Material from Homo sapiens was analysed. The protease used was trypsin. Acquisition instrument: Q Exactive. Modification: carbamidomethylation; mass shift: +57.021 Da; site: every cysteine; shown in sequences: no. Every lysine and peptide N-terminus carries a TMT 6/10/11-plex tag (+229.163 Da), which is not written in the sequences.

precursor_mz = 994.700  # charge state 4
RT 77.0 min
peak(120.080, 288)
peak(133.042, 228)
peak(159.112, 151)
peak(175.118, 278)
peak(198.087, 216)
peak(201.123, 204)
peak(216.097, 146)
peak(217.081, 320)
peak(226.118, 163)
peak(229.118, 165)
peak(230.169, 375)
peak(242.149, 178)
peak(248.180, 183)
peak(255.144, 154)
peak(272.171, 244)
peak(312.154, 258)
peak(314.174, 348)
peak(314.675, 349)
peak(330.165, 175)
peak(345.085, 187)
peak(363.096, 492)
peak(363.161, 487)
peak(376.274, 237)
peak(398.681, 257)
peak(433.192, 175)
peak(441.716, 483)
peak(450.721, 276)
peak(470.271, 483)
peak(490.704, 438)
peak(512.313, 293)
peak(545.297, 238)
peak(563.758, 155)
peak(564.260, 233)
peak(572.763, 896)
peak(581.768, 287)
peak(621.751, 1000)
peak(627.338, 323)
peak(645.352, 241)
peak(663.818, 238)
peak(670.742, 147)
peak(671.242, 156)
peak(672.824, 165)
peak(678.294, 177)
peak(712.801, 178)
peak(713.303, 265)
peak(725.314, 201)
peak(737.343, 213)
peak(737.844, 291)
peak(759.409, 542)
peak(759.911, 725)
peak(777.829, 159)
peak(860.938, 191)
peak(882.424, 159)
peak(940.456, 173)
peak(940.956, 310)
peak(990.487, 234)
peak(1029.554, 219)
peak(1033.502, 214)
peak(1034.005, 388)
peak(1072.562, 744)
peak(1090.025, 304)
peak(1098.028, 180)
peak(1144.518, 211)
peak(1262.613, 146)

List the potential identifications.
RGS(ph)DAS(ph)DFDISEIQSVCSDVETVPQTHRPTPR
P(correct): 0.98

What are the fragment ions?
120.080 -> imm. F, 133.042 -> imm. C(cam), 175.118 -> y1, 198.087 -> int(QS-H2O), 201.123 -> int(IS), 216.097 -> int(QS), 217.081 -> int(SE), 226.118 -> int(PQ), 229.118 -> int(DI), 230.169 -> whole tag, 242.149 -> int(IQ), 255.144 -> y6^3, 272.171 -> y2, 312.154 -> int(ISE-H2O), 314.174 -> b4-H3PO4^2, 330.165 -> int(ISE), 345.085 -> int(CSD-H2O), 363.096 -> int(CSD), 363.161 -> b4^2, 398.681 -> b5^2, 433.192 -> b6-H3PO4^2, 470.271 -> y4, 490.704 -> b7-H3PO4^2, 512.313 -> b3-H3PO4, 545.297 -> y9^2, 621.751 -> b9-H3PO4^2, 627.338 -> b4-H3PO4, 645.352 -> y11^2, 670.742 -> b9^2, 671.242 -> b9^2+i, 678.294 -> b10-H3PO4^2, 725.314 -> b4, 759.409 -> y13^2, 759.911 -> y13^2+i, 940.456 -> y16^2, 940.956 -> y16^2+i, 1033.502 -> y18^2, 1034.005 -> y18^2+i, 1072.562 -> y9-NH3

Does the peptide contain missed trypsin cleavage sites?
1: after R1.

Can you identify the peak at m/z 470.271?
That's y4 at m/z 470.271, in other words the last 4 residues (PTPR), charge 1+.